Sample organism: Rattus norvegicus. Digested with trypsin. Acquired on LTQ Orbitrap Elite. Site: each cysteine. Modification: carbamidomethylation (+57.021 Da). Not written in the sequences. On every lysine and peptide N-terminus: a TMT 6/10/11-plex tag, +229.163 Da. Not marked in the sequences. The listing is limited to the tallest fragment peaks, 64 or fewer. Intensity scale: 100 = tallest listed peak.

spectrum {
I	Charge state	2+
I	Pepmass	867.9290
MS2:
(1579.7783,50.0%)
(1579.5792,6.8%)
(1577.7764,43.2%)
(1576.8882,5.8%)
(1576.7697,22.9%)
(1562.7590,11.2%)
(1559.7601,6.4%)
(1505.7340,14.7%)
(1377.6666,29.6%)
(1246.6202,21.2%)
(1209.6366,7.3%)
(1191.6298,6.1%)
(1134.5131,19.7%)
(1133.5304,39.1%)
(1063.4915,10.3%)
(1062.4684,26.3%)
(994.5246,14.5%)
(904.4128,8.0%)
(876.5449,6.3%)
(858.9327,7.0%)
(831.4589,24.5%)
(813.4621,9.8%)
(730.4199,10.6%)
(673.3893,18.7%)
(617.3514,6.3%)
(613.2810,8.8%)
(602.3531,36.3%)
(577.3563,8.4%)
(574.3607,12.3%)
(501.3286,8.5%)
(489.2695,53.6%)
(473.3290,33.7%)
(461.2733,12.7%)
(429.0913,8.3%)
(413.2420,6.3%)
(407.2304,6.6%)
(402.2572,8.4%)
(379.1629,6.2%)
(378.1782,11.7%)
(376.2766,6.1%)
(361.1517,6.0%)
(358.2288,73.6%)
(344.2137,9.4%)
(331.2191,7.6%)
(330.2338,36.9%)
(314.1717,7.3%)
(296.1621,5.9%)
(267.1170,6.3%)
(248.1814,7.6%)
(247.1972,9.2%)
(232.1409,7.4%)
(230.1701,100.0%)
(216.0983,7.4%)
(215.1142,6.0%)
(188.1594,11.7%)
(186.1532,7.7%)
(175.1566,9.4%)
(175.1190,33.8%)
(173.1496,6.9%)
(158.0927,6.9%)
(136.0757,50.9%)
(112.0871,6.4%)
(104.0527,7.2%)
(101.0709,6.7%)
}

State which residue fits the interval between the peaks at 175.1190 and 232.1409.
Gap of 57.0219 observed, consistent with residue mass 57.0215 for glycine (G).

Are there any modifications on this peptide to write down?
No.

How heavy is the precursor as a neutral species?
The calculation (m/z − 1.00728) × 2 returns 1733.843 Da.

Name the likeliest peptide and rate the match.
QMIAGTYQSMYGR, probability 0.99

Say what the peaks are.
101.0709 (immonium Q), 104.0527 (immonium M), 112.0871 (immonium R-17), 136.0757 (immonium Y), 158.0927 (y1-17), 175.1190 (y1), 215.1142 (y2-17), 216.0983 (internal QS), 230.1701 (tag ion), 232.1409 (y2), 330.2338 (a1), 358.2288 (b1), 361.1517 (internal YQS-18), 378.1782 (y3-17), 379.1629 (internal YQS), 461.2733 (a2), 489.2695 (b2), 574.3607 (a3), 602.3531 (b3), 613.2810 (y5), 673.3893 (b4), 730.4199 (b5), 831.4589 (b6), 858.9327 (prec-18^2), 994.5246 (b7), 1062.4684 (y9)